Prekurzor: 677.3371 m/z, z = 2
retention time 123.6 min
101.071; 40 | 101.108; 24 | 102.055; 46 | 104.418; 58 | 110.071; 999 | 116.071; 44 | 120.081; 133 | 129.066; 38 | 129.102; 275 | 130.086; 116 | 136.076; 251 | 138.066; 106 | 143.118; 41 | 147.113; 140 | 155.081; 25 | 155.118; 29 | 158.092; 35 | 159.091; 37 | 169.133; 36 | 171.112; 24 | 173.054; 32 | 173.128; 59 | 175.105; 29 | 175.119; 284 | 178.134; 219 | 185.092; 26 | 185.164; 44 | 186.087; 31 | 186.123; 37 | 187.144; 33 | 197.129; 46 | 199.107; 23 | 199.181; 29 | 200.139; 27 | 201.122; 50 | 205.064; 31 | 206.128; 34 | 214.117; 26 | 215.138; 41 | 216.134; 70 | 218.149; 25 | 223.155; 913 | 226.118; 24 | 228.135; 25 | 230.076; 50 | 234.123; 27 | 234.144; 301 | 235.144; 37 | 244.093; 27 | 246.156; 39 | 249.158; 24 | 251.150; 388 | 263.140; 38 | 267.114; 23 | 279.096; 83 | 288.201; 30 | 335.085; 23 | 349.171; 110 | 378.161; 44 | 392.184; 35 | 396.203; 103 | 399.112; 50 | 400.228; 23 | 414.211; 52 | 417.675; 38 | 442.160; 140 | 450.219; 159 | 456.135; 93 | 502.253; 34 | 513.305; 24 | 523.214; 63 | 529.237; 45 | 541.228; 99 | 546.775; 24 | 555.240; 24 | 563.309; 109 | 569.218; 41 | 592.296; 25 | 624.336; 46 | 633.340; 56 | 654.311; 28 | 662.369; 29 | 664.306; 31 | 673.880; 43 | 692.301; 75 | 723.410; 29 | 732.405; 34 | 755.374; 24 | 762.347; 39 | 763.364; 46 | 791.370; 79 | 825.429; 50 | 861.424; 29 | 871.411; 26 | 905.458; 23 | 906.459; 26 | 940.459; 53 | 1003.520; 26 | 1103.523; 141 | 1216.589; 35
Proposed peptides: {"HIYDYVLTDSK": "99%"}
Calculated mass: 1352.6612 Da; Precursor error: -1.2 ppm; Bonds covered: 9 of 10; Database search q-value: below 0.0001; Organism: Bordetella bronchiseptica
Fragment annotation:
imm K	101.108
imm H	110.071
y1-H2O	129.102
y1-NH3	130.086
imm Y	136.076
y1	147.113
LT-CO internal	187.144
LT-H2O internal	197.129
LT internal	215.138
y2-H2O	216.134
a2	223.155
y2	234.144
YV-CO internal	235.144
b2	251.150
YV internal	263.140
YD internal	279.096
y3	349.171
b3-H2O	396.203
b3	414.211
YDY internal	442.160
y4	450.219
b4	529.237
YDYV internal	541.228
IYDY internal	555.240
y6	662.369
a5	664.306
b5	692.301
b6	791.370
y7	825.429
y8	940.459
y9	1103.523

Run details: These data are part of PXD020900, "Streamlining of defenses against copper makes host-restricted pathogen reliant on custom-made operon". This one is from Bordetella bronchiseptica. Sample details: material: cells; medium: Stainer-Scholte medium. Enzyme used for proteolysis: trypsin. The data come from Q Exactive.